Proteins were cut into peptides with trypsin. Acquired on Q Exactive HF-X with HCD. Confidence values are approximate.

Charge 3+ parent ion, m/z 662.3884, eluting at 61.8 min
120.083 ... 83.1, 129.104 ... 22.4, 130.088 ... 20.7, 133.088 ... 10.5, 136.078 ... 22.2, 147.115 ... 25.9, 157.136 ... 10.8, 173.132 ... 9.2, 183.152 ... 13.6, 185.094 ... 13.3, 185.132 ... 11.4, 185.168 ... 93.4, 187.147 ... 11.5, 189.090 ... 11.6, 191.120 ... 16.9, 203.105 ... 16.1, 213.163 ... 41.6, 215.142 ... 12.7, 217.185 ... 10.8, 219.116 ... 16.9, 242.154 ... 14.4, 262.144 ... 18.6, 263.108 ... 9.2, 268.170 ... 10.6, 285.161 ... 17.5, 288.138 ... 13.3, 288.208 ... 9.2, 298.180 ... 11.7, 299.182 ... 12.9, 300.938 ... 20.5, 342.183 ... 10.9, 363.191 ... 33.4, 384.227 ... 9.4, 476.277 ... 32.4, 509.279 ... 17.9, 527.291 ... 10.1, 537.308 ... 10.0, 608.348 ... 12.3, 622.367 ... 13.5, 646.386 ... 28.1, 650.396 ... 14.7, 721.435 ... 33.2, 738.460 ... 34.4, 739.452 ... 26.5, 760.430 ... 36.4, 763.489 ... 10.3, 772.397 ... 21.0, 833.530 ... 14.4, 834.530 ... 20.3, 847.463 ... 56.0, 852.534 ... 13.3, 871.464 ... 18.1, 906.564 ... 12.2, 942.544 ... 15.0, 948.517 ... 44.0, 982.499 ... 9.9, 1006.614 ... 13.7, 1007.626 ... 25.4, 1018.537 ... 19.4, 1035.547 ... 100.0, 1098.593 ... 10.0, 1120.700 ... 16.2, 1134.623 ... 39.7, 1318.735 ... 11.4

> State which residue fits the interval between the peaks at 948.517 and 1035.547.
Observed difference: 87.030. Matching residue: serine (S). Residue mass: 87.032.

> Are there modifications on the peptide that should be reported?
No, there is none to report.

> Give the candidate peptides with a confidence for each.
VLNGLGIAIVSTSNGLLTDK
Estimated confidence: 99%

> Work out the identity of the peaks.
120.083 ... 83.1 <?>, 129.104 ... 22.4 <y1-H2O>, 130.088 ... 20.7 <y1-NH3>, 133.088 ... 10.5 <?>, 136.078 ... 22.2 <?>, 147.115 ... 25.9 <y1>, 157.136 ... 10.8 <int(IA-CO)>, 173.132 ... 9.2 <?>, 183.152 ... 13.6 <?>, 185.094 ... 13.3 <?>, 185.132 ... 11.4 <int(IA)>, 185.168 ... 93.4 <a2>, 187.147 ... 11.5 <int(LT-CO)>, 189.090 ... 11.6 <int(ST)>, 191.120 ... 16.9 <?>, 203.105 ... 16.1 <?>, 213.163 ... 41.6 <b2>, 215.142 ... 12.7 <int(LT)>, 217.185 ... 10.8 <?>, 219.116 ... 16.9 <?>, 242.154 ... 14.4 <int(GIA)>, 262.144 ... 18.6 <y2>, 263.108 ... 9.2 <?>, 268.170 ... 10.6 <?>, 285.161 ... 17.5 <int(LNG)>, 288.138 ... 13.3 <?>, 288.208 ... 9.2 <?>, 298.180 ... 11.7 <?>, 299.182 ... 12.9 <?>, 300.938 ... 20.5 <?>, 342.183 ... 10.9 <int(NGLG)>, 363.191 ... 33.4 <y3>, 384.227 ... 9.4 <b4>, 476.277 ... 32.4 <y4>, 509.279 ... 17.9 <?>, 527.291 ... 10.1 <?>, 537.308 ... 10.0 <b6-NH3>, 608.348 ... 12.3 <?>, 622.367 ... 13.5 <?>, 646.386 ... 28.1 <y6>, 650.396 ... 14.7 <b7-NH3>, 721.435 ... 33.2 <b8-NH3>, 738.460 ... 34.4 <b8>, 739.452 ... 26.5 <?>, 760.430 ... 36.4 <y7>, 763.489 ... 10.3 <?>, 772.397 ... 21.0 <?>, 833.530 ... 14.4 <b9-H2O>, 834.530 ... 20.3 <?>, 847.463 ... 56.0 <y8>, 852.534 ... 13.3 <?>, 871.464 ... 18.1 <?>, 906.564 ... 12.2 <?>, 942.544 ... 15.0 <?>, 948.517 ... 44.0 <y9>, 982.499 ... 9.9 <?>, 1006.614 ... 13.7 <?>, 1007.626 ... 25.4 <?>, 1018.537 ... 19.4 <?>, 1035.547 ... 100.0 <y10>, 1098.593 ... 10.0 <?>, 1120.700 ... 16.2 <?>, 1134.623 ... 39.7 <y11>, 1318.735 ... 11.4 <y13>

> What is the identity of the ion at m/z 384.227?
That peak, m/z 384.227, is b4: the first 4 residues (VLNG), charge 1+.

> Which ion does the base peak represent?
The ion y10 accounts for m/z 1035.547: the last 10 residues (STSNGLLTDK), charge 1+.